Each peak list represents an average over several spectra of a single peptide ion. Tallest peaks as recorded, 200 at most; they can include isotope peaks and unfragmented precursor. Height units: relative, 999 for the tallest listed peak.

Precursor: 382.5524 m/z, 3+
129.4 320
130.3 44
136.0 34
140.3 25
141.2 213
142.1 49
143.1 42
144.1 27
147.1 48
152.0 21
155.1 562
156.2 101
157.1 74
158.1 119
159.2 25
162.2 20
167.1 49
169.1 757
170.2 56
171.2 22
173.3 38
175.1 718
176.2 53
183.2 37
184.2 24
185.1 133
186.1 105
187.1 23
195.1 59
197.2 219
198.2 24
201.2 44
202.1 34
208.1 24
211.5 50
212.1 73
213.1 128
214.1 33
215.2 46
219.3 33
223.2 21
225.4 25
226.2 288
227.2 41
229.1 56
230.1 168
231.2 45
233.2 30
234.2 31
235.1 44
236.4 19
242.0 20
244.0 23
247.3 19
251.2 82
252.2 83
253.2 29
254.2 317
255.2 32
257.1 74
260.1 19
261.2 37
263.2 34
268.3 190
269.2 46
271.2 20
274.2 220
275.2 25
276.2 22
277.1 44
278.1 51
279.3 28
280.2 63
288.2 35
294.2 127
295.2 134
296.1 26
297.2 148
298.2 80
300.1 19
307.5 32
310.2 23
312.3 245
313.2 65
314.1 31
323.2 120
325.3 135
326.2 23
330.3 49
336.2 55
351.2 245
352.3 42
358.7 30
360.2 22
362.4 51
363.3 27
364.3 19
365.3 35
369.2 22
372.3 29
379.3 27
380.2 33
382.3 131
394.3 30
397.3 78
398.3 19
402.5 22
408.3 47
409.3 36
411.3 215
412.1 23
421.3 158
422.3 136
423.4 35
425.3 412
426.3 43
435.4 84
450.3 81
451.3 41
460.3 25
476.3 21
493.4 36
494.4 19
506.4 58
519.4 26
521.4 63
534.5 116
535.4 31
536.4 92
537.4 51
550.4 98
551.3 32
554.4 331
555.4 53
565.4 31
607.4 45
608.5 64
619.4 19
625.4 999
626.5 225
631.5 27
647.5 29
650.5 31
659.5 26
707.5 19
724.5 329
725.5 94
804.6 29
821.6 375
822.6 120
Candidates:
#1 APGVPVAELHR	0.99
Calculated mass: 1144.6353 Da
Explained intensity: 44%
Bond coverage: 9 of 10
Stretches of unproven order: A1-P2
Matched peaks:
a2+: 141.2
b2+: 169.1
y1+: 175.1
b3+: 226.2
b6-H2O++: 252.2
y2-H2O+: 294.2
y2-NH3+: 295.2
y2+: 312.3
b4+: 325.3
y7++: 411.3
y3+: 425.3
y3+ isotope: 426.3
b6+: 521.4
y4-H2O+: 536.4
y4+: 554.4
y4+ isotope: 555.4
y5+: 625.4
y5+ isotope: 626.5
y6+: 724.5
y6+ isotope: 725.5
y7+: 821.6
y7+ isotope: 822.6

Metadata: Biological source: Zea mays. Fragmentation was done with HCD. Fragment tolerance: 0.5 m/z.